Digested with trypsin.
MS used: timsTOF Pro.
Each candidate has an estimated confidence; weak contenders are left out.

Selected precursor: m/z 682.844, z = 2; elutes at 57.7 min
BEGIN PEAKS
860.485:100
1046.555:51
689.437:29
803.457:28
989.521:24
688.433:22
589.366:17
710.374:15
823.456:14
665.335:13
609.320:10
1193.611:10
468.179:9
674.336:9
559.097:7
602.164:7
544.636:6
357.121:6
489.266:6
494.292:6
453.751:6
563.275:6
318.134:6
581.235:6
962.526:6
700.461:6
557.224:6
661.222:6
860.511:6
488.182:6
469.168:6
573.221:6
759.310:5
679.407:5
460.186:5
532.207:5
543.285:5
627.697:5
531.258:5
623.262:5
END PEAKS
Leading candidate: GNFGEGDVSLTIR
Reliability: 99%
Not ruled out: -
Molecular formula: C58H93N17O21 | Bonds covered: 7 of 12 | From protein: Ig-like domain-containing protein (A0A8C9XT36) | Position in protein: 79-91 | Precursor neutral mass: 1363.673 Da | Residues whose order the peaks leave open: G1-N2, S9-R13
Fragment assignments:
BEGIN PEAKS
860.485:100 y8
1046.555:51 y10
689.437:29 ?
803.457:28 y7
989.521:24 y9
688.433:22 y6
589.366:17 y5
710.374:15 ?
823.456:14 ?
665.335:13 ?
609.320:10 ?
1193.611:10 y11
468.179:9 ?
674.336:9 precursor-NH3^2
559.097:7 ?
602.164:7 ?
544.636:6 ?
357.121:6 ?
489.266:6 ?
494.292:6 ?
453.751:6 ?
563.275:6 ?
318.134:6 ?
581.235:6 ?
962.526:6 ?
700.461:6 ?
557.224:6 ?
661.222:6 ?
860.511:6 ?
488.182:6 b5-NH3
469.168:6 ?
573.221:6 ?
759.310:5 ?
679.407:5 ?
460.186:5 ?
532.207:5 ?
543.285:5 ?
627.697:5 ?
531.258:5 ?
623.262:5 ?
END PEAKS